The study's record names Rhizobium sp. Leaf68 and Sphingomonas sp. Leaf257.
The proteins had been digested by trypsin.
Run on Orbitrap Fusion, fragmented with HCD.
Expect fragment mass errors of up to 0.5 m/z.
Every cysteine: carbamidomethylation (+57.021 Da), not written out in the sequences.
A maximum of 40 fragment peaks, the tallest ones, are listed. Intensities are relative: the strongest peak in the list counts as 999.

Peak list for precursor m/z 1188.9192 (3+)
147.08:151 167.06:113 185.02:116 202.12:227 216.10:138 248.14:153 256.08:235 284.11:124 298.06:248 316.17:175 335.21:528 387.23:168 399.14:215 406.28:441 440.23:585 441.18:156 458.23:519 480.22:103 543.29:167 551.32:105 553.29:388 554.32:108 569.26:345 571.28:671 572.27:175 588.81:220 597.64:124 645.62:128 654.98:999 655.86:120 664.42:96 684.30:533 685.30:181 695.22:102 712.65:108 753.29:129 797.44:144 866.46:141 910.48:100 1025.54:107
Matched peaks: {"y12++": 654.98, "b6": 571.28, "b5": 440.23, "y6": 684.30, "y3": 335.21, "y4": 406.28, "b6-H2O": 553.29, "y5": 569.26, "b3": 256.08, "y7++": 399.14, "y6 isotope": 685.30, "b6 isotope": 572.27, "a6": 543.29, "b5 isotope": 441.18, "y2": 248.14, "y1": 147.08, "y7": 797.44, "b6-H2O isotope": 554.32, "y9": 1025.54, "y5-H2O": 551.32, "y8": 910.48}
Potential peptides:
* AAIPSMPPGSVIINTISQNSYDPGEDLIDYASTK (90%)
Elemental formula: C156H246N38O55S
Mass error: +0.5 ppm
Share of listed intensity explained: 68%
Source protein: SDR family oxidoreductase (N4G62_01790, A0ABU5LLE8)
Protein positions: 170-203
Neutral mass: 3563.736 Da